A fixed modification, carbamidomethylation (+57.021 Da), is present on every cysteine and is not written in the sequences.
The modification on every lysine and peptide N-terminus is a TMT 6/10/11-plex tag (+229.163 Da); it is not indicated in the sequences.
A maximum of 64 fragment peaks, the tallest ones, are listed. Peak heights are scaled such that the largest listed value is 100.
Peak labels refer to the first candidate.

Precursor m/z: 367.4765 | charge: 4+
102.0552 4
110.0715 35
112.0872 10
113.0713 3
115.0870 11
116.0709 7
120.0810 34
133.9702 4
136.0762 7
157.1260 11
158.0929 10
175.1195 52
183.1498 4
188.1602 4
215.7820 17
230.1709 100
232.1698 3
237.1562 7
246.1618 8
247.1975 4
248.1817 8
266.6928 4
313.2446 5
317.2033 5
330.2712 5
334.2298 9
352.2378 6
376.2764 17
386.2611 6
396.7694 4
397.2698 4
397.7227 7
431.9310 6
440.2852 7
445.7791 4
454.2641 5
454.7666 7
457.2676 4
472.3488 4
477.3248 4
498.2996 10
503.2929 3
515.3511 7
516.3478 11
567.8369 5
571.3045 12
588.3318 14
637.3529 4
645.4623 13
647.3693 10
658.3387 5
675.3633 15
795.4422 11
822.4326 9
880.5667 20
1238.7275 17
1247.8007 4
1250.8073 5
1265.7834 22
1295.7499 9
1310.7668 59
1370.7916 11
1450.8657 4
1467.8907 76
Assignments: 175.12 = y(1) +R, 266.69 = y(2)++ +K, 645.46 = y(3) +L, 396.77 = y(4)++ +F, 440.29 = y(5)++ +S, 317.20 = b(1) +S, 237.16 = b(2)++ +R, 588.33 = b(3) +D, 675.36 = b(4) +S, 822.43 = b(5) +F, 158.09 = y(1)-NH3, 515.35 = y(2)-NH3, 571.30 = b(3)-NH3, 658.34 = b(4)-NH3, 647.37 = a(4), 112.09 = imm. R-NH3, 120.08 = imm. F, 230.17 = intact tag
First choice: SRDSFLKR
Est. probability: 99%
Modified residues: only the fixed ones
Formula: C59[13C]8H113N17[15N]2O17
Monoisotopic mass: 1465.8771 Da
Precursor mass error: -0.1 ppm
Share of listed intensity explained: 39%
Backbone bonds with an ion: 7 of 7
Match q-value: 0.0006
From protein: Large ribosomal subunit protein eL21 (RPL21, P46778)
Protein positions: 101-108

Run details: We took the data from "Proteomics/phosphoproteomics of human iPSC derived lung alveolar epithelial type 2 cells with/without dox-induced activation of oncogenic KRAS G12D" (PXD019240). Source organism: Homo sapiens. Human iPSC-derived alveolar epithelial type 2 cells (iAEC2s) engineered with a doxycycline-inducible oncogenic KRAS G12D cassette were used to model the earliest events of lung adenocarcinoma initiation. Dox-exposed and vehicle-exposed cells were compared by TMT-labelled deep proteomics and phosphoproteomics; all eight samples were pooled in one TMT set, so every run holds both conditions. The sample: strain: iPSC line with NKX2-1 GFP and SFTPC tdTomato reporters; material: iPSC-derived alveolar epithelial type 2 cells; genotype: doxycycline-inducible KRAS G12D in AAVS1; extract: whole proteome; tmt mix: doxycycline vs vehicle. Digestion protease: trypsin. Acquisition was done on Q Exactive HF-X. Fragments with a clear isotope pattern were recalculated as singly charged ions.